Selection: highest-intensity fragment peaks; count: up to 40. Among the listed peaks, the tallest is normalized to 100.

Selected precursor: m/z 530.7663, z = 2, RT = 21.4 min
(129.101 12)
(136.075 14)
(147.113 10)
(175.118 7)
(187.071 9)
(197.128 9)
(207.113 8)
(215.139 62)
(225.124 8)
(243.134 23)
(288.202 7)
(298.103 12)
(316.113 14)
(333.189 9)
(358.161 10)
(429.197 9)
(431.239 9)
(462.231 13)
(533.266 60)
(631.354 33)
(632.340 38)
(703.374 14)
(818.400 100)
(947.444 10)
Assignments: 175.12 y1, 187.07 int DA, 215.14 a2, 225.12 b2-H2O, 243.13 b2, 298.10 int EDA-H2O, 316.11 int EDA, 333.19 y3, 358.16 b3, 429.20 b4, 462.23 y4, 533.27 y5, 632.34 y6, 703.37 y7, 818.40 y8, 947.44 y9
Peptide matches: {"LEDAVAEASR": "99%"}
PTMs: none
Mass error: -1.5 ppm
Matched intensity: 79%
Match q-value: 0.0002
Protein's organism: Canis lupus
Precursor neutral mass: 1059.518 Da
Order not shown by the fragments: A8-S9

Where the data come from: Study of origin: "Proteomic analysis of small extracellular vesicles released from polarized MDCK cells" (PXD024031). Source species: Canis lupus familiaris. Protease for the digest: trypsin. The instrument was Q Exactive.